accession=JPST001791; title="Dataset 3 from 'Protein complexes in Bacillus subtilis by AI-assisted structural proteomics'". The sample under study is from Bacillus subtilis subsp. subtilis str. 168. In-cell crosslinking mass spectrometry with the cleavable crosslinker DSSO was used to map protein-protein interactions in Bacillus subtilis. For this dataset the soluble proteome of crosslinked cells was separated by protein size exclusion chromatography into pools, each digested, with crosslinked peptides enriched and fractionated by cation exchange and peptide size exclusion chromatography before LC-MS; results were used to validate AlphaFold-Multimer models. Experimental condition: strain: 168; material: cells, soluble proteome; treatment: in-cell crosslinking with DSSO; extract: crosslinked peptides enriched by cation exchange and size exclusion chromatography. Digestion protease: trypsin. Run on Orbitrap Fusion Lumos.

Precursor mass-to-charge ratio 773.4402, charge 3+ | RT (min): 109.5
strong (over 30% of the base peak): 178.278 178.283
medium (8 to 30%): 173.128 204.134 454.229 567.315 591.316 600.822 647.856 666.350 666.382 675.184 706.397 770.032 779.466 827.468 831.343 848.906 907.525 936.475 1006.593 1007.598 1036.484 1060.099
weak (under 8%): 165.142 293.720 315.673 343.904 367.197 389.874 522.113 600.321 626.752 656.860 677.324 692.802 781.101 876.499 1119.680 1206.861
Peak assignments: 204.13 = y2; 367.20 = y3; 454.23 = y4; 567.32 = y5; 666.38 = y6; 779.47 = y7; 907.53 = y8; 1006.59 = y9; 1119.68 = y10; 600.32 = b11++; 656.86 = b12++; 706.40 = b13++; 876.50 = b16++; 591.32 = b11-H2O++; 647.86 = b12-H2O++; 173.13 = a2; 600.82 = b11++ isotope; 1007.60 = y9 isotope
Peptide call: SLAEMKPVIETLVQLVISYGK, 0.90
Matched intensity: 39%
Bond coverage: 9 of 20
Observed mass: 2317.299 Da